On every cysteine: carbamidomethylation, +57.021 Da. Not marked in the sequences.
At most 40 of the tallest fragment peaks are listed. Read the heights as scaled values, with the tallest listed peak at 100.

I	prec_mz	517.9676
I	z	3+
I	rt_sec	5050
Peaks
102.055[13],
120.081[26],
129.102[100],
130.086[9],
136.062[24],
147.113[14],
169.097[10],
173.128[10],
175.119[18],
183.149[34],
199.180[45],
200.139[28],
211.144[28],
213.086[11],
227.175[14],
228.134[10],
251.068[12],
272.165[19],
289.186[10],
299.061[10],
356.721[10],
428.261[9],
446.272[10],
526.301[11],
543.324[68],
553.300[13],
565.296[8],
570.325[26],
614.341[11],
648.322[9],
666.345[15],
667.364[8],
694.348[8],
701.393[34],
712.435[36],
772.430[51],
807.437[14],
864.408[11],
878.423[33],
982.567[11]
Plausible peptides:
1. LIGATNPLASAPGTIR (99%)
Modified residues: none; Share of listed intensity explained: 39%; Cleavages seen: 7 of 15; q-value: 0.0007; Protein match: Nucleoside diphosphate kinase (D9Q98_001017, A0A9D4Z1R2)
Fragment ions: y5 = 543.32; y8 = 772.43; a2 = 199.18; y7 = 701.39; b6 = 570.33; y5(2+) = 272.17; y1 = 175.12; b2 = 227.18; b6-NH3 = 553.30; y5-NH3 = 526.30; y10 = 982.57; y4 = 446.27; y4-H2O = 428.26

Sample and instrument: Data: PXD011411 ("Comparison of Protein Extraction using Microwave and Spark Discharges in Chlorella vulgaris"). This one is from Chlorella vulgaris. Sample conditions: material: whole cells; treatment: spark discharge; extract: pellet; time: directly processed. Proteins were proteolysed with trypsin. Run on Q Exactive, fragmented with HCD.